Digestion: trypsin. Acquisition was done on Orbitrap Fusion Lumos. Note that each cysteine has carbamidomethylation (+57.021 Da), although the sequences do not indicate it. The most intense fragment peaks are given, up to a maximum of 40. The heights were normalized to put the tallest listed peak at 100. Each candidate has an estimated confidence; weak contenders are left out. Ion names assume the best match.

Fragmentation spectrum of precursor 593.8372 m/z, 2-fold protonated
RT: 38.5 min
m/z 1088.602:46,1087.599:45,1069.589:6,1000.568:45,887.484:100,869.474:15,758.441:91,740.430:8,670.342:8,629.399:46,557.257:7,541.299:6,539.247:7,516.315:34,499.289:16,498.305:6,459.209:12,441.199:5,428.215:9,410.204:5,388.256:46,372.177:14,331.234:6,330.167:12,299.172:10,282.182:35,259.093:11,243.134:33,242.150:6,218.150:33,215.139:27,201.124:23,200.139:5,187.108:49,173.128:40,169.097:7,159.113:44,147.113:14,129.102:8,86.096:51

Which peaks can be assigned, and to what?
y1 +K: 147.11
y2 +A: 218.15
y3 +I: 331.23
y4 +G: 388.26
y5 +Q: 516.32
y6 +I: 629.40
y7 +E: 758.44
y8 +E: 887.48
y9 +L: 1000.57
y10 +S: 1087.60
b2 +VS: 187.11
y1-H2O: 129.10
y2-H2O: 200.14
y2-NH3: 201.12
y5-NH3: 499.29
y7-H2O: 740.43
y8-H2O: 869.47
y10-H2O: 1069.59
b2-H2O: 169.10
b3-H2O: 282.18
a2: 159.11
int(LE-CO): 215.14
int(IQ): 242.15
int(LE): 243.13
int(EE): 259.09
int(IQG): 299.17
int(SLE): 330.17
int(LEE): 372.18
int(EIQG): 428.22
int(SLEE): 459.21
imm L/I: 86.10
y10 M+1: 1088.60

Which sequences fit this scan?
VSLEEIQGIAK, probability 99%

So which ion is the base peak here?
m/z 887.484 is labelled y8, which refers to the last 8 residues (EEIQGIAK), charge 1+.

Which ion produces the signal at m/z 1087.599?
The ion y10 accounts for m/z 1087.599: the last 10 residues (SLEEIQGIAK), charge 1+.